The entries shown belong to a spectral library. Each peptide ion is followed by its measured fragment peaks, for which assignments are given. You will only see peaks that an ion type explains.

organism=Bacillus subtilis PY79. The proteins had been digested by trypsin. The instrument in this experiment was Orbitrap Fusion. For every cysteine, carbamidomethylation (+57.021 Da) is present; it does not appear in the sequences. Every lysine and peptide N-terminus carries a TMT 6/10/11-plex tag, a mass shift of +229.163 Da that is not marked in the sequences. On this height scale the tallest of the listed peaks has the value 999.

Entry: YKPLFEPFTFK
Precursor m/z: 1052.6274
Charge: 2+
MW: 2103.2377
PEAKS
120.081[26] immonium F
230.171[999] whole tag
365.241[74] a1
376.278[187] y1
393.236[125] b1
487.259[40] int. PLFE
523.348[137] y2
624.396[152] y3
722.502[267] a2
750.497[427] b2
868.520[411] y5
932.641[104] a4
960.641[89] b4
980.544[33] y6-NH3
1079.712[72] a5
1107.707[109] b5
1208.756[71] a6
1236.747[126] b6
1354.772[102] y9
$$$$
How sure: high

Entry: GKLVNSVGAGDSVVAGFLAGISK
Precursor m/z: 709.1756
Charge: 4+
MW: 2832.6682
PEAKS
120.081[186] immonium F
143.118[17] int. VA-CO
171.114[22] int. VA
228.135[21] int. VGA
230.171[132] whole tag
376.277[177] y1
463.310[310] y2
576.395[86] y3
633.416[326] y4
704.454[212] y5
817.538[47] y6
856.605[29] b4
970.646[52] b5
1021.629[26] y8
1029.685[14] a6
1057.679[103] b6
1092.668[11] y9
1128.754[55] a7
1138.740[22] b7-H2O
1156.750[240] b7
1213.772[209] b8
1256.812[19] a9
1284.814[226] b9
1341.832[88] b10
1438.836[15] b11-H2O
1456.858[497] b11
1515.897[73] a12
1525.880[670] b12-H2O
1543.897[999] b12
1614.963[174] a13
1624.949[417] b13-H2O
1642.959[820] b13
1724.015[14] b14-H2O
1742.028[318] b14
1813.064[169] b15
1853.071[12] b16-NH3
1870.086[285] b16
$$$$
How sure: high

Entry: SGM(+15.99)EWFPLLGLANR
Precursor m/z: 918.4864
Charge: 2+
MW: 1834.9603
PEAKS
112.087[41] immonium R-NH3
120.081[172] immonium F
158.093[91] y1-NH3
175.120[291] y1
230.171[796] whole tag
272.137[154] y2-NH3
284.198[41] int. LLG
289.163[52] y2
289.209[277] a1
317.204[214] b1
324.230[60] int. PLL
343.174[62] y3-NH3
346.229[54] a2
360.200[78] y3
374.225[193] b2
381.251[123] int. PLLG
457.263[143] b3-CH4SO
473.286[75] y4
494.336[53] int. PLLGL
513.281[50] y5-NH3
530.307[158] y5
565.373[52] int. PLLGLA
586.306[646] b4-CH4SO
643.392[129] y6
650.304[126] b4
756.475[60] y7
772.386[622] b5-CH4SO
808.388[45] a5
836.385[104] b5
836.502[138] y8-NH3
853.529[798] y8
886.492[999] p-CH4SO 2+
955.458[52] a6
983.452[217] b6
983.570[53] y9-NH3
1000.596[373] y9
1016.508[43] b7-CH4SO
1129.589[198] b8-CH4SO
1169.650[98] y10-NH3
1186.677[477] y10
1242.681[42] b9-CH4SO
1297.712[48] y11-H2O
1299.696[83] b10-CH4SO
1315.718[218] y11
1398.754[101] y12-CH4SO
1455.776[224] y13-CH4SO
$$$$
How sure: high

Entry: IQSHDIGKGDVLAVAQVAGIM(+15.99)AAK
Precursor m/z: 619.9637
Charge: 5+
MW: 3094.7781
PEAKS
101.071[19] immonium Q
110.072[38] immonium H
143.118[21] int. IG-CO
171.113[19] int. IG
200.104[13] int. AQ
230.171[81] whole tag
242.151[12] int. AVA
315.261[11] a1
343.255[19] b1
376.277[148] y1
447.314[121] y2
518.352[135] y3
558.347[21] b3
587.333[17] int. GKGD
601.389[132] y4-CH4SO
631.374[15] b14 3+
665.388[75] y4
667.410[24] a4
695.406[29] b4
771.495[46] y6-CH4SO
810.433[123] b5
835.493[16] y6
842.532[20] y7-CH4SO
895.523[11] a6
923.519[37] b6
1337.797[18] b8
1394.821[13] b9
1491.838[24] b10-H2O
1509.848[588] b10
1580.921[56] a11
1608.915[465] b11
1693.997[83] a12
1721.995[584] b12
1765.032[45] a13
1793.037[999] b13
1864.114[57] a14
1892.105[276] b14
1963.143[215] b15
2091.200[126] b16
$$$$
How sure: high